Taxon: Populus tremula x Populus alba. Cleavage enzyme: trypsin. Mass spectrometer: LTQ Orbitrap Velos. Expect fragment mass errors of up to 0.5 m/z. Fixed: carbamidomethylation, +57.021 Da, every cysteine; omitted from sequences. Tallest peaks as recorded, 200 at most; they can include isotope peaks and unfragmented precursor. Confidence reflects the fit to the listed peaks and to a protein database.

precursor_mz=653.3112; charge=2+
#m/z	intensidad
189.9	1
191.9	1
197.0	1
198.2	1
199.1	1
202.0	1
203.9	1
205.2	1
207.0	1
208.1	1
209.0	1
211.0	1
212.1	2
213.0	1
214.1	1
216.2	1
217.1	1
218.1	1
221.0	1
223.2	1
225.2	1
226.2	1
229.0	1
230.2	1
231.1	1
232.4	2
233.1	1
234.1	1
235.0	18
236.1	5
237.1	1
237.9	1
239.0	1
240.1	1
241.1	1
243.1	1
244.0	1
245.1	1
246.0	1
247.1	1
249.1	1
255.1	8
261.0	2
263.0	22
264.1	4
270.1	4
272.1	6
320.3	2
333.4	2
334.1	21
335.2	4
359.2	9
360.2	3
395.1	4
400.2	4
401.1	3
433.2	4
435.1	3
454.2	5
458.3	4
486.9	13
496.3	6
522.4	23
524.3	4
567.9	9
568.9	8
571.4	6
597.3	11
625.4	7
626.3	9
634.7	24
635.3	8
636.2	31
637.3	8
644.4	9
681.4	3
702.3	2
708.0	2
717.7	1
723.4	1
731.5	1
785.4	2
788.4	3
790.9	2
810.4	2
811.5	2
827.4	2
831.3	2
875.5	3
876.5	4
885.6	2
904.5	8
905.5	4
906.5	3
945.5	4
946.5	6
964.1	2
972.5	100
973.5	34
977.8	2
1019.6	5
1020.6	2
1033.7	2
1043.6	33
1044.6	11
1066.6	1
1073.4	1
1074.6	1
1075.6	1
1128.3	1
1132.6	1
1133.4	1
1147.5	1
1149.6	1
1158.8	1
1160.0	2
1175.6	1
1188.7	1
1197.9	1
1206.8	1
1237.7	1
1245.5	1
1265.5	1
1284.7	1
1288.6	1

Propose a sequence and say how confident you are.
VYAPSYETYGR [99%]

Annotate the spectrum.
235.0: a2, 263.0: b2, 334.1: b3, 395.1: y3, 486.9: y8++, 496.3: y4, 522.4: y9++, 625.4: y5, 644.4: parent-H2O++, 681.4: b6, 788.4: y6, 875.5: y7, 972.5: y8, 973.5: y8 isotope, 1043.6: y9, 1044.6: y9 isotope

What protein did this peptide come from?
CSC1-like protein ERD4 (D5086_0000120180, A0A4U5QA74), residues 604 to 614.

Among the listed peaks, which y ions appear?
y3, y4, y5, y6, y7, y8 and y9.

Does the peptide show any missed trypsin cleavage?
No missed sites.